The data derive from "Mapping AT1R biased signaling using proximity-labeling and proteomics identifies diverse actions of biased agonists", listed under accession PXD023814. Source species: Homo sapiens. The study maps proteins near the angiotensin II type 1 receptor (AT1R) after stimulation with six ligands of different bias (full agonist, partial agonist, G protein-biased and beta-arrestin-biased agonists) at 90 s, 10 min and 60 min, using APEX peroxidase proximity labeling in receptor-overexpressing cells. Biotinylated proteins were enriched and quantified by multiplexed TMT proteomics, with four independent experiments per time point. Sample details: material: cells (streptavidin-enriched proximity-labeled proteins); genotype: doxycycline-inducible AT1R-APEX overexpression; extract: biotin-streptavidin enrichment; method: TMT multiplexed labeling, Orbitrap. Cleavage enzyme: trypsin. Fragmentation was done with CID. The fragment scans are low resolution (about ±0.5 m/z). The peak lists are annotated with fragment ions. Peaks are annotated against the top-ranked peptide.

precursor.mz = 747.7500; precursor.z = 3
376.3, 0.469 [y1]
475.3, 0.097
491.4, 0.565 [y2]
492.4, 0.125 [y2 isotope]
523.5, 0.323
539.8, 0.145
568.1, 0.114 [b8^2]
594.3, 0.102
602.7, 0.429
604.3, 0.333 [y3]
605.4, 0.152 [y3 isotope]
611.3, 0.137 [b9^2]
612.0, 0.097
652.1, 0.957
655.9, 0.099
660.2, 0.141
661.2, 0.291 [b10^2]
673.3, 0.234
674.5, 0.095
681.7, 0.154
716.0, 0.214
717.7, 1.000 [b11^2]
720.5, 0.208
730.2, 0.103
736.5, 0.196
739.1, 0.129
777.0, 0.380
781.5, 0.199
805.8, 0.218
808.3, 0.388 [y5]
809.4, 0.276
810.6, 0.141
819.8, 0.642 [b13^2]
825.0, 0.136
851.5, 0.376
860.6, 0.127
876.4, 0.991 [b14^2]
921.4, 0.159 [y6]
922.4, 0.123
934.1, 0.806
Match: [+229.1629]-HYAGDVVYSVIGFIDK[+229.1629] (confidence 90%)
Modifications: a TMT 6/10/11-plex tag on the N-terminus and a TMT 6/10/11-plex tag on K16; Calculated monoisotopic mass: 2240.2247 Da; Precursor error: +1.5 ppm; Intensity explained: 45%; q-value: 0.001; Protein match: Unconventional myosin-Id (MYO1D, O94832); Position in protein: 507-522; Organism: Homo sapiens; Neutral mass: 2240.228 Da; Order taken from the database: H1-Y8, G12-F13